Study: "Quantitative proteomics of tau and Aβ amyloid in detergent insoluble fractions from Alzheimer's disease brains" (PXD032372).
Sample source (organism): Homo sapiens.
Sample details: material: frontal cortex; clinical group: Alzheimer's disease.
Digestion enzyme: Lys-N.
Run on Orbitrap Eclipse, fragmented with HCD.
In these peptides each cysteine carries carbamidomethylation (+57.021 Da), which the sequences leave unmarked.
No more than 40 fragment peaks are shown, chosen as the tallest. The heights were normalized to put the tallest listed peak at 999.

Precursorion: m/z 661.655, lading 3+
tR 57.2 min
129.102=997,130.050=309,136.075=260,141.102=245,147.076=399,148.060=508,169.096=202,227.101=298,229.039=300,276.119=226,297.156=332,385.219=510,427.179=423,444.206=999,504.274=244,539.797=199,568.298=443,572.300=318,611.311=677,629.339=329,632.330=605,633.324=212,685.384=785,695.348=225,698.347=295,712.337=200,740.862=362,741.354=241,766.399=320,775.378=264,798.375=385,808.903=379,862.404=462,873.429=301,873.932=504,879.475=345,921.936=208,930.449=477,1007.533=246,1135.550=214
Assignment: MREIVHIQAGQCGN[Deamidated]QIGA
Estimated confidence: low, 45%
Runners-up: MREIVHLQAGQCGN[Deamidated]QIGA (low, 45%)
Neutral mass: 1981.943 Da
Annotated peaks under the best match: 147.076: y2+, 504.274: b8++, 539.797: b9++, 568.298: b10++, 629.339: b5+, 632.330: b11++, 712.337: b12++, 740.862: b13++, 766.399: b6+, 775.378: y15-NH3++, 798.375: b14++, 862.404: b15++, 879.475: b7+, 1007.533: b8+